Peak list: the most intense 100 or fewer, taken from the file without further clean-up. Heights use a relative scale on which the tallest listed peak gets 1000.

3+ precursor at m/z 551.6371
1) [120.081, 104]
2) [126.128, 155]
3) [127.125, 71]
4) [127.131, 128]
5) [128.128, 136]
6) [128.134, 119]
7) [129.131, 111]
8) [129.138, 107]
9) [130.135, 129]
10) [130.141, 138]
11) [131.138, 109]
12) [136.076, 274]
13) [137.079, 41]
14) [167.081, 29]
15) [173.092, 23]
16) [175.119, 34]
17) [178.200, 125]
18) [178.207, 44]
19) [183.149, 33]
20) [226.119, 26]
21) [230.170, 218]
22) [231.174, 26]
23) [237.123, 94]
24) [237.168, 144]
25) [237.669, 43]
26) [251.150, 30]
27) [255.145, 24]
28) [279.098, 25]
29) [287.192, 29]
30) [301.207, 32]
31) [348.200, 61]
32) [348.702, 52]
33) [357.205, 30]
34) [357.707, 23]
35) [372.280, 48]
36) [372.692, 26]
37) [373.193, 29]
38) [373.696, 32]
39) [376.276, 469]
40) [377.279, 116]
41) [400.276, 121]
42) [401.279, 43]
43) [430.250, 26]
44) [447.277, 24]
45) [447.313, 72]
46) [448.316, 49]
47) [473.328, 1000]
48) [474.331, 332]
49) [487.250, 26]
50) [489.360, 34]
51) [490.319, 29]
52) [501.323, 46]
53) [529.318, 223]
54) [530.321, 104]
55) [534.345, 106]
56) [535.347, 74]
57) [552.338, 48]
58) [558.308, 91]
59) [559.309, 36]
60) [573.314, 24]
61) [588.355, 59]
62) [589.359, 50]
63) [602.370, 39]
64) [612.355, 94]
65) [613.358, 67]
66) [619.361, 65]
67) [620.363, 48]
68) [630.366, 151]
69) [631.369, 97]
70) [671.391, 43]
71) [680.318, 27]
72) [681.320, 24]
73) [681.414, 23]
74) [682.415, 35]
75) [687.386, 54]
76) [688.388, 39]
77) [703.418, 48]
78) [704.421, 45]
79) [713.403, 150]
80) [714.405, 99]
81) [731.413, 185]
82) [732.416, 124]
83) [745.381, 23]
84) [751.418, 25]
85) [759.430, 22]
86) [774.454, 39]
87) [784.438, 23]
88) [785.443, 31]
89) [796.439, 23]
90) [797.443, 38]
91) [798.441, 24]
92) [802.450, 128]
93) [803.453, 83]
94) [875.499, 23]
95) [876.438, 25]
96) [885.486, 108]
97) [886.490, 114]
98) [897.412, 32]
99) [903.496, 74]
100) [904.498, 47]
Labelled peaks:
120.081	imm F
126.128	reporter ion
127.125	reporter ion
127.131	reporter ion
128.128	reporter ion
128.134	reporter ion
129.131	reporter ion
129.138	reporter ion
130.135	reporter ion
130.141	reporter ion
131.138	reporter ion
230.170	cleaved tag
231.174	cleaved tag isotope
372.692	b7^2+
376.276	y1
377.279	y1 isotope
447.313	y2
534.345	y3
535.347	y3 isotope
573.314	b5
681.414	y4
796.439	y5
Possible peptides:
1. PPQLHNGLDFSAK[+229.1629] (very likely)
Modified residues: a TMT 6/10/11-plex tag on K13; Chemical formula: C72[13C]4H118N19[15N]O21; Precursor error: +0.6 ppm; Matched intensity: 29%; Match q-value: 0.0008; Source protein: Phosphoenolpyruvate carboxykinase, cytosolic [GTP] (Pck1, Q9Z2V4); Precursor neutral mass: 1651.889 Da

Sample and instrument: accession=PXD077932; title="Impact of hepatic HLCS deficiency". The sample analysed here came from Mus musculus. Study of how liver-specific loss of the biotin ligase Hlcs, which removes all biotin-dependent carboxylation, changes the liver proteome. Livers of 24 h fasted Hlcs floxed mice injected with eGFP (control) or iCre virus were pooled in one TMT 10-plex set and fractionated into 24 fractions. enzyme=trypsin. Spectra were acquired by HCD fragmentation; the instrument was Orbitrap Fusion Lumos.